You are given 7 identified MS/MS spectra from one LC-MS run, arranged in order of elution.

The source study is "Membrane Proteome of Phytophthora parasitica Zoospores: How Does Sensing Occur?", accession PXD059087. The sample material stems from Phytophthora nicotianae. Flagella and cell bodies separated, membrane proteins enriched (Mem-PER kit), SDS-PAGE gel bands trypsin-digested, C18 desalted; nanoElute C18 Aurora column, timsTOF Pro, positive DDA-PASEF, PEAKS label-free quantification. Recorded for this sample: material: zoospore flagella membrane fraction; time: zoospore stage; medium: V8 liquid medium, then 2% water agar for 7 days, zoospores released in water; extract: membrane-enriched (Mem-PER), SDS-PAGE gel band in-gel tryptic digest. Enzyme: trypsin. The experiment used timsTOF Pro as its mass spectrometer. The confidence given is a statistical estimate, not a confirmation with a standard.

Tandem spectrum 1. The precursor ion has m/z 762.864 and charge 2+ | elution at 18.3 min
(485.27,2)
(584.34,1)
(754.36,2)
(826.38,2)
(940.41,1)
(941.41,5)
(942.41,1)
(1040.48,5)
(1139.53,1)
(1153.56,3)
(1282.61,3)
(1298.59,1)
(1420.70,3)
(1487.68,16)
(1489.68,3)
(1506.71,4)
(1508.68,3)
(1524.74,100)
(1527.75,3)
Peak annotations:
ion	m/z
b4	485.27
b5	584.34
prec-17^2	754.36
y7	826.38
y8	941.41
y9	1040.48
y10	1153.56
y11	1282.61
prec	1524.74
Top hit: NKELVDAMEANYK (highly likely, 90%)

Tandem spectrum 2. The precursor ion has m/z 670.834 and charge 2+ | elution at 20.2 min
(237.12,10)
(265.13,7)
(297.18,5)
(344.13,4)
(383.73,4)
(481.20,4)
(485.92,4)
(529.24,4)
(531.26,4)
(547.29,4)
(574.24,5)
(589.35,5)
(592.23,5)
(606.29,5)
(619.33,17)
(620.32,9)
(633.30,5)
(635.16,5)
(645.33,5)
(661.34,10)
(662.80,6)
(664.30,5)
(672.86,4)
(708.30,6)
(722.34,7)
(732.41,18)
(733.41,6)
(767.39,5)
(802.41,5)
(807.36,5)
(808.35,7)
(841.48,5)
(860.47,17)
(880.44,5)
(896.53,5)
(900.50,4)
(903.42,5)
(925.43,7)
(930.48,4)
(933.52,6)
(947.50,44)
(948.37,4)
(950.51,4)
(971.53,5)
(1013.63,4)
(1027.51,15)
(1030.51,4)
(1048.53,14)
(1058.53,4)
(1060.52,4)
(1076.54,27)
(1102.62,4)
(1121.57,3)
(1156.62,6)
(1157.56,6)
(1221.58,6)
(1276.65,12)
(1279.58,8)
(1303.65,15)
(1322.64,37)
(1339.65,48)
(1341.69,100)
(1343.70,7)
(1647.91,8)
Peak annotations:
ion	m/z
a2	237.12
b4	481.20
y4-17	531.26
b5-17	592.23
y5	619.33
b6	722.34
y6	732.41
y7	860.47
b8-18	903.42
y8-17	930.48
y8	947.50
y9-18	1058.53
y9	1076.54
Top hit: TYESQLAQIC[Carbamidomethyl]K (almost certain, 99%)

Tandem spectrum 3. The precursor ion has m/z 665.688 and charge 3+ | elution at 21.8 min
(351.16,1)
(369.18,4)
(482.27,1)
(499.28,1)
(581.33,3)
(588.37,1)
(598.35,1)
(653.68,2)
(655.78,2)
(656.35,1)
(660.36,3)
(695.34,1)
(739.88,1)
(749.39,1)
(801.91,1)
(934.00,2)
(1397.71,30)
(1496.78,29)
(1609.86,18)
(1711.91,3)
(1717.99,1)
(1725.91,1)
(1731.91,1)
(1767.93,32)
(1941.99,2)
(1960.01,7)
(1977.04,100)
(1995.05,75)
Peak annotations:
ion	m/z
b4-17	369.18
b5-17	482.27
b5	499.28
b6-17	581.33
y5	588.37
b6	598.35
b14-18^2	695.34
y14-18^2	739.88
y18^2	934.00
y13	1397.71
y14	1496.78
y15	1609.86
y17	1767.93
prec	1995.05
Top hit: QVGTLVSEQGHGVDQIVTK (highly likely, 90%)

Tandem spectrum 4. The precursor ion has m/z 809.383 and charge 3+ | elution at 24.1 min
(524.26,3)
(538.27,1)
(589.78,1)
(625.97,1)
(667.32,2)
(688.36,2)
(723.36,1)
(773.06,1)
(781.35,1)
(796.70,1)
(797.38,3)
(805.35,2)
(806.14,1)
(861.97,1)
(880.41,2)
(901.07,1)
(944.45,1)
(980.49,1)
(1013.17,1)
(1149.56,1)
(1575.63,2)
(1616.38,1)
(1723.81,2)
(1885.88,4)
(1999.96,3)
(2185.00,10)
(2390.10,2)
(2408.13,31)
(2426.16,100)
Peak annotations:
ion	m/z
y4	538.27
y13^2	797.38
b8-17	944.45
y8	980.49
y19^2	1149.56
y15	1885.88
b17-18	1999.96
y18	2185.00
prec	2426.16
Top hit: QIGEIYEQQDNKEEALEAYR (highly likely, 90%)

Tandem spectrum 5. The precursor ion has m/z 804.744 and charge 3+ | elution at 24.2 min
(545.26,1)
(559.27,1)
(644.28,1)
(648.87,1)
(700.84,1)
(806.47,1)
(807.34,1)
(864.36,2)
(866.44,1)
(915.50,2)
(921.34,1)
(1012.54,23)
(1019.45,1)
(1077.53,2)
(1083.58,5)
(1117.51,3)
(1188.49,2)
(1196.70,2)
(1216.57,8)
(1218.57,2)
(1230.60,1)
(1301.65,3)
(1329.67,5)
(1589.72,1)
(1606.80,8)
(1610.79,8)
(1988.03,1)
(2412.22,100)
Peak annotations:
ion	m/z
b10^2	559.27
b5	644.28
b13^2	700.84
b6	807.34
b7	864.36
y8	915.50
y9	1012.54
y10	1083.58
b10	1117.51
b11	1216.57
b12	1329.67
Top hit: YVDEHYGGPVVLAPSADRPEIK (highly likely, 90%)

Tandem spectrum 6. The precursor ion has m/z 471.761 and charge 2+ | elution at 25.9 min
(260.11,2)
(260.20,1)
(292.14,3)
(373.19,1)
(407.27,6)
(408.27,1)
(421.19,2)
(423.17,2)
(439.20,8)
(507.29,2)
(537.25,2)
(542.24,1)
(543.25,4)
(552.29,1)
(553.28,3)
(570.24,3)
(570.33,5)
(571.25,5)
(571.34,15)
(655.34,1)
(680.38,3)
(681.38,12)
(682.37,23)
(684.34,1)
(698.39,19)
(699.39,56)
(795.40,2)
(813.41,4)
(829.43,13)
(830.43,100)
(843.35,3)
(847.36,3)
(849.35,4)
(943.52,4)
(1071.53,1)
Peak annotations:
ion	m/z
y2	260.20
b3	373.19
y3	407.27
y4	570.33
y5	698.39
y6	829.43
Top hit: IMQYFIK (highly likely, 90%)

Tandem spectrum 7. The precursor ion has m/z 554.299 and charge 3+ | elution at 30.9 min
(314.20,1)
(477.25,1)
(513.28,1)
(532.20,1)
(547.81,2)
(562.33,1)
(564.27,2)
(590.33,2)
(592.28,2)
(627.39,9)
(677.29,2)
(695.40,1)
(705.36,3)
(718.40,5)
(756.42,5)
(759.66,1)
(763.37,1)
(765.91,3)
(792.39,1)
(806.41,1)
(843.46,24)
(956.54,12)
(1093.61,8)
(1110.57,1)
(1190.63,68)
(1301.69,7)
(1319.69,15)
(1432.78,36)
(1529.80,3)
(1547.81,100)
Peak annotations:
ion	m/z
y5^2	314.20
y5	627.39
b6	705.36
y6	756.42
y13-17^2	765.91
y7	843.46
y8	956.54
y9	1093.61
y11-18	1301.69
y11	1319.69
y12	1432.78
y13-18	1529.80
y13	1547.81
Top hit: IDLEPHISEPELIR (almost certain, 99%)